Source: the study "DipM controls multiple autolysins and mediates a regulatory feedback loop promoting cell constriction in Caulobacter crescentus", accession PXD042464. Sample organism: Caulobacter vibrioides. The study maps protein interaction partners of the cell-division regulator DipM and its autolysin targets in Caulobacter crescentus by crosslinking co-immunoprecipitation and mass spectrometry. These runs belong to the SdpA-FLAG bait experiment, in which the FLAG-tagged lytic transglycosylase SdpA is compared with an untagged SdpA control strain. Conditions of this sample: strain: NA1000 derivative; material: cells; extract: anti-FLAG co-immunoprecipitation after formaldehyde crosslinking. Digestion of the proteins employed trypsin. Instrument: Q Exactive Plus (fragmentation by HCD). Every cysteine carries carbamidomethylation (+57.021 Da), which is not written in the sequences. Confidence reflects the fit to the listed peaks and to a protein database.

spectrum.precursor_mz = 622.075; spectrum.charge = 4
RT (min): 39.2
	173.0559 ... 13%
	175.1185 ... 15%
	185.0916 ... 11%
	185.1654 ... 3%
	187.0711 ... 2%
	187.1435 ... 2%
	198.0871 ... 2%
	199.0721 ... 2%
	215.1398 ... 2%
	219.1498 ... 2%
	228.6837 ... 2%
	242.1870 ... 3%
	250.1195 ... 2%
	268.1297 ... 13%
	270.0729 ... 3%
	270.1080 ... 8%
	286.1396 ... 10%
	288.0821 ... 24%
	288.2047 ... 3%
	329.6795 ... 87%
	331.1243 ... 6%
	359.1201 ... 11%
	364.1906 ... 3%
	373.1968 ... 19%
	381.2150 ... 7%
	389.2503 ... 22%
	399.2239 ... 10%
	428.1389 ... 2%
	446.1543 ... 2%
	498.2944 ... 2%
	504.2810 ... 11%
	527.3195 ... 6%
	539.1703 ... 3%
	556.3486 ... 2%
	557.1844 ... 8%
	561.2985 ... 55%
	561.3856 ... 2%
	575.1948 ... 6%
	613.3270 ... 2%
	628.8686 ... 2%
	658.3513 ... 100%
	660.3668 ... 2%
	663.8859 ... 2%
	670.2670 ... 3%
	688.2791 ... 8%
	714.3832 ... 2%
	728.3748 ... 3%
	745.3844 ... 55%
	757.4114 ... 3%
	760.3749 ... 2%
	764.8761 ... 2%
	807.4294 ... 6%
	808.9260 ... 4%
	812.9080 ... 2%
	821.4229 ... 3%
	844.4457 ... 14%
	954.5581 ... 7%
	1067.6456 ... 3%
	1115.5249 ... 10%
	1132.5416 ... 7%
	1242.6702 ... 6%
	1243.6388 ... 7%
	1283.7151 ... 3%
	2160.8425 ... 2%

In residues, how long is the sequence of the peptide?
Its length is 24 residues.

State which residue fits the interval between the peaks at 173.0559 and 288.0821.
Observed 115.0262, residue mass 115.0269, matched to aspartate (D).

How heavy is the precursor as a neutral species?
2484.271 Da, from (m/z − 1.00728) × 4.

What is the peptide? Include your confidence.
  N(+0.98)GDASEIKGELKPSTLVSPGDTIR [0.99]

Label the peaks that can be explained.
175.1185  y1
288.2047  y2
389.2503  y3
504.2810  y4
561.2985  y5
658.3513  y6
329.6795  y6^2+
745.3844  y7
373.1968  y7^2+
844.4457  y8
1242.6702  y12
173.0559  b2
288.0821  b3
359.1201  b4
446.1543  b5
575.1948  b6
688.2791  b7
1115.5249  b11
764.8761  b15^2+
821.4229  b16^2+
364.1906  y7-H2O^2+
613.3270  y12-NH3^2+
270.0729  b3-H2O
428.1389  b5-H2O
557.1844  b6-H2O
670.2670  b7-H2O
812.9080  b16-NH3^2+
331.1243  a4
185.0916  int PS
187.0711  int DA
187.1435  int TL-CO
215.1398  int TL
242.1870  int IK
268.1297  int PST-H2O
270.1080  int PGD
286.1396  int PST
399.2239  int PSTL
498.2944  int PSTLV

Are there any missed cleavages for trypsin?
1; cleavage was missed after K8.

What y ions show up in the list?
y1, y2, y3, y4, y5, y6, y7, y8 and y12.

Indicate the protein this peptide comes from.
Polysaccharide export protein (CCNA_00168, A0A0H3C4L8), residues 169 to 192.

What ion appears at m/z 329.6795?
The ion y6^2+ gives the peak at m/z 329.6795; it corresponds to the last 6 residues (PGDTIR), charge 2+.